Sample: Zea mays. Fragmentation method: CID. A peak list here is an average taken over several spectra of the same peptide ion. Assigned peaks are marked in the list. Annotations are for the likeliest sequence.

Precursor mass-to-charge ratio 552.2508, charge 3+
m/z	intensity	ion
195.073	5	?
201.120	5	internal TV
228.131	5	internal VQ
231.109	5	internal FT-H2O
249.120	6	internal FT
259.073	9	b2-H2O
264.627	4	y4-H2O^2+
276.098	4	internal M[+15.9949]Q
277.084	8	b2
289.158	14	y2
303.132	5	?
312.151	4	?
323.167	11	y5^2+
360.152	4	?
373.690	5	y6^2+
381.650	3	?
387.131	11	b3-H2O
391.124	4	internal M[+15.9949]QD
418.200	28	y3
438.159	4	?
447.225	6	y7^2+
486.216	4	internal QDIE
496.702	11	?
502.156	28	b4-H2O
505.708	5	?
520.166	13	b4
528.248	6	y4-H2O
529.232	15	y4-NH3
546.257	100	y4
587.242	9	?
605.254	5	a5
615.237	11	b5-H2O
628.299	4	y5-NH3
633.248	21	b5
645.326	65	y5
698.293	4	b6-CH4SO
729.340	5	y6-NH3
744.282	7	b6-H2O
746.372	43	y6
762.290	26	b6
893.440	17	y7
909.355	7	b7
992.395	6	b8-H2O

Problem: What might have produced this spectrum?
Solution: {"EM[+15.9949]QDIEFTVQENR": 0.99}

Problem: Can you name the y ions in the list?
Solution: y2, y3, y4, y5, y6 and y7.

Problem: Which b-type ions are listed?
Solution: b2, b4, b5, b6 and b7.

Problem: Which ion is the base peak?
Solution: Identity of m/z 546.257: y4 - the last 4 residues (QENR), charge 1+.

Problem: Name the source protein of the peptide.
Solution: Pyruvate, phosphate dikinase 1, chloroplastic (PPDK1, P11155), residues 392 to 404.